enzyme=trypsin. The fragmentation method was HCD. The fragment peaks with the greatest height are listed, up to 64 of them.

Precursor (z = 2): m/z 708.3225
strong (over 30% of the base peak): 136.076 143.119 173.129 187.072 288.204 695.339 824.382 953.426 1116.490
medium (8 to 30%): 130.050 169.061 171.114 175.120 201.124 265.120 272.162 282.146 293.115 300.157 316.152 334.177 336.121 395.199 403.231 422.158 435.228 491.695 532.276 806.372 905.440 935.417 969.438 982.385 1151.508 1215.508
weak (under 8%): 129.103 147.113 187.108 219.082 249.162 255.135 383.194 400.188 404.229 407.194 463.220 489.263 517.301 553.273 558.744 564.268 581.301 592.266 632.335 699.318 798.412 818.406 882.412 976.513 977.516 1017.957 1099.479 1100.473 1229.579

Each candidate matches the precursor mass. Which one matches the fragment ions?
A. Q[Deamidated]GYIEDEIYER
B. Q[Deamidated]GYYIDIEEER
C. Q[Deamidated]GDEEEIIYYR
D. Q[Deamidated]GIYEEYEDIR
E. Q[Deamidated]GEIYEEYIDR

The answer is Q[Deamidated]GIYEEYEDIR, option D. Matched fragment ions of the b and y series: 7 for A, 3 for B, 3 for C, 14 for D and 7 for E.

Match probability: 99%
What each peak is: y1 175.12, y2 288.20, y3 403.23, y4 532.28, y5 695.34, y6 824.38, y7 953.43, y8 1116.49, y8++ 558.74, y9 1229.58, b2 187.07, b3 300.16, b4 463.22, b5 592.27, y6-H2O 806.37, y7-H2O 935.42, b2-H2O 169.06, b3-H2O 282.15, a3 272.16, a4 435.23, a5 564.27, prec-H2O++ 699.32, internal GI-CO 143.12, internal GI 171.11, internal YE-CO 265.12, internal YE 293.12, internal GIY 334.18, internal YEE 422.16, imm. Y 136.08